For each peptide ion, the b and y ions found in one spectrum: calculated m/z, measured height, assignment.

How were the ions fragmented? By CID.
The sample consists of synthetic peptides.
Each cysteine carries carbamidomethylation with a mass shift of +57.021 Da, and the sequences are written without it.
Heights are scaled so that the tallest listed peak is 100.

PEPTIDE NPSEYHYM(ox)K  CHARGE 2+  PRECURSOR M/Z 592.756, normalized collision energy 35
212.103 7 b2
294.148 6 y2
299.135 1 b3
379.171 2 y5²⁺
428.178 5 b4
443.692 1 y6²⁺
446.185 4 b7²⁺
457.212 18 y3
487.208 57 y7²⁺
519.703 4 b8²⁺
535.734 100 y8²⁺
728.300 14 b6
757.334 31 y5
886.376 24 y6
891.363 8 b7
973.408 19 y7
1038.399 8 b8
1070.461 2 y8

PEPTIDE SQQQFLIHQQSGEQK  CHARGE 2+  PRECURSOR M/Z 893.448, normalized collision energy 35
275.171 6 y2
344.156 2 b3
402.696 1 y7²⁺
404.214 2 y3
461.235 7 y4
471.225 1 y8²⁺
472.215 6 b4
527.767 1 y9²⁺
548.267 19 y5
584.309 4 y10²⁺
619.283 11 b5
619.817 11 b10²⁺
663.333 3 b11²⁺
676.326 11 y6
721.873 3 y12²⁺
732.367 16 b6
756.365 5 b13²⁺
785.902 13 y13²⁺
804.385 28 y7
820.395 6 b14²⁺
845.452 15 b7
849.932 5 y14²⁺
941.444 100 y8
982.510 26 b8
1054.528 51 y9
1110.569 13 b9
1167.612 33 y10
1238.628 22 b10
1314.680 24 y11
1325.660 6 b11
1382.681 2 b12
1442.739 8 y12
1511.724 19 b13
1570.797 5 y13
1639.782 4 b14

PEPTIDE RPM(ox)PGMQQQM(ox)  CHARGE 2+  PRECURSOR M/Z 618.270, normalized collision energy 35
254.161 41 b2
278.139 2 b5²⁺
294.112 23 y2
343.659 1 b6²⁺
401.197 71 b3
407.689 2 b7²⁺
422.170 15 y3
471.718 18 b8²⁺
498.249 1 b4
535.747 100 b9²⁺
550.229 18 y4
555.271 11 b5
681.269 3 y5
686.311 53 b6
738.291 1 y6
814.370 62 b7
835.344 62 y7
942.428 75 b8
982.379 31 y8
1070.487 61 b9
1079.432 1 y9

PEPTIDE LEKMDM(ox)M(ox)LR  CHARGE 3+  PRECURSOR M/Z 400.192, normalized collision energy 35
144.605 1 y2²⁺
175.119 3 y1
186.118 1 b3²⁺
218.123 1 y3²⁺
243.134 13 b2
288.203 3 y2
291.641 2 y4²⁺
309.152 2 b5²⁺
349.154 2 y5²⁺
371.229 3 b3
414.674 2 y6²⁺
435.238 4 y3
456.187 1 b7²⁺
478.722 69 y7²⁺
502.269 6 b4
512.729 2 b8²⁺
543.243 100 y8²⁺
582.274 3 y4
617.296 1 b5
697.301 1 y5
764.332 1 b6
828.341 2 y6
911.367 1 b7

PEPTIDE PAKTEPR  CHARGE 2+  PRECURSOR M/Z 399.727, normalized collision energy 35
169.097 1 b2
175.119 6 y1
251.635 1 y4²⁺
264.145 1 b5²⁺
272.172 24 y2
297.192 1 b3
312.671 100 b6²⁺
351.201 2 y6²⁺
401.214 1 y3
502.262 1 y4
527.282 6 b5
624.335 4 b6
630.357 1 y5
701.394 1 y6

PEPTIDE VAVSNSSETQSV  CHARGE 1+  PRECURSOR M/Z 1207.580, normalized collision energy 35
357.213 1 b4
434.225 2 y4
471.256 2 b5
558.288 4 b6
563.267 1 y5
645.320 3 b7
650.299 5 y6
737.331 7 y7
774.363 25 b8
851.374 11 y8
875.411 24 b9
938.406 31 y9
1003.469 100 b10
1037.475 29 y10
1090.501 65 b11
1108.512 2 y11

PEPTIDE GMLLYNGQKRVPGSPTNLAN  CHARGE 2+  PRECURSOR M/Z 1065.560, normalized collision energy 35
302.153 1 b3
415.237 2 b4
431.225 1 y4
563.304 1 y11²⁺
578.301 5 b5
627.352 1 y12²⁺
629.325 14 y6
679.374 1 b12²⁺
691.381 2 y13²⁺
692.344 3 b6
716.357 3 y7
749.365 4 b7
751.401 3 b14²⁺
773.379 1 y8
776.913 3 y15²⁺
850.451 18 b16²⁺
858.445 12 y16²⁺
870.432 74 y9
877.424 4 b8
907.473 27 b17²⁺
914.987 9 y17²⁺
964.015 41 b18²⁺
969.500 19 y10
971.529 10 y18²⁺
999.533 90 b19²⁺
1005.519 6 b9
1125.601 24 y11
1161.620 31 b10
1253.696 13 y12
1260.688 100 b11
1357.741 3 b12
1381.755 4 y13
1414.762 10 b13
1438.776 12 y14
1501.794 23 b14
1552.819 10 y15
1598.847 1 b15
1699.895 9 b16
1715.882 6 y16
1813.938 1 b17

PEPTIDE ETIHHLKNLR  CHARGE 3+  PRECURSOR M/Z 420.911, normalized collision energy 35
144.605 1 y2²⁺
175.119 28 y1
201.627 1 y3²⁺
231.098 4 b2
241.124 2 b4²⁺
265.674 13 y4²⁺
288.203 4 y2
309.653 3 b5²⁺
322.216 45 y5²⁺
344.182 25 b3
366.195 10 b6²⁺
390.746 95 y6²⁺
402.246 75 y3
430.243 7 b7²⁺
459.275 100 y7²⁺
481.241 8 b4
487.264 9 b8²⁺
515.817 44 y8²⁺
530.341 71 y4
566.341 11 y9²⁺
618.299 2 b5
643.425 17 y5
731.383 3 b6
780.484 1 y6
973.521 1 b8
1030.627 1 y8
1086.605 1 b9
1131.675 1 y9

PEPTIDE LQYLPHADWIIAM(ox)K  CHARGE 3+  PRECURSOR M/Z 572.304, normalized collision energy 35
183.096 1 y3²⁺
239.638 1 y4²⁺
242.150 12 b2
294.148 1 y2
296.180 1 y5²⁺
365.185 1 y3
376.708 1 b6²⁺
389.220 1 y6²⁺
405.213 2 b3
412.227 1 b7²⁺
446.733 1 y7²⁺
469.740 1 b8²⁺
478.269 3 y4
482.252 1 y8²⁺
518.297 1 b4
550.781 7 y9²⁺
562.780 3 b9²⁺
591.353 1 y5
599.308 24 y10²⁺
615.350 1 b5
619.322 1 b10²⁺
655.850 8 y11²⁺
675.864 1 b11²⁺
711.382 1 b12²⁺
737.382 100 y12²⁺
752.409 1 b6
777.433 1 y6
784.900 1 b13²⁺
801.411 7 y13²⁺
823.446 1 b7
892.460 1 y7
938.473 1 b8
963.497 2 y8
1100.556 1 y9
1124.552 1 b9
1197.609 1 y10
1237.636 1 b10
1421.758 1 b12

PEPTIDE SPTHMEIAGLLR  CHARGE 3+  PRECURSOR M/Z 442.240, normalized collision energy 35
175.119 3 y1
185.092 6 b2
201.147 3 y3²⁺
212.103 1 b4²⁺
229.658 3 y4²⁺
265.176 17 y5²⁺
277.623 2 b5²⁺
286.140 1 b3
288.203 15 y2
321.719 9 y6²⁺
342.145 14 b6²⁺
386.240 9 y7²⁺
398.687 35 b7²⁺
401.287 13 y3
423.199 5 b4
434.205 64 b8²⁺
451.760 1 y8²⁺
458.309 100 y4
462.716 7 b9²⁺
519.258 6 b10²⁺
520.289 3 y9²⁺
529.346 54 y5
554.239 4 b5
570.813 16 y10²⁺
575.800 3 b11²⁺
619.340 3 y11²⁺
642.430 10 y6
683.282 22 b6
771.472 4 y7
796.366 16 b7
867.403 2 b8
924.424 3 b9

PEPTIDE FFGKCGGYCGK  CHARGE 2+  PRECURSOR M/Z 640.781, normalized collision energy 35
204.134 5 y2
295.144 14 b2
320.649 1 b5²⁺
321.139 1 y6²⁺
349.160 1 b6²⁺
352.166 6 b3
364.165 16 y3
401.155 1 y7²⁺
459.202 1 b8²⁺
465.202 7 y8²⁺
480.261 7 b4
493.713 91 y9²⁺
527.228 7 y4
567.247 60 y10²⁺
567.728 60 b10²⁺
584.250 10 y5
697.313 3 b6
754.334 3 b7
801.302 100 y7
917.397 9 b8
929.397 9 y8
986.418 68 y9
1077.428 9 b9
1133.487 2 y10
1134.450 7 b10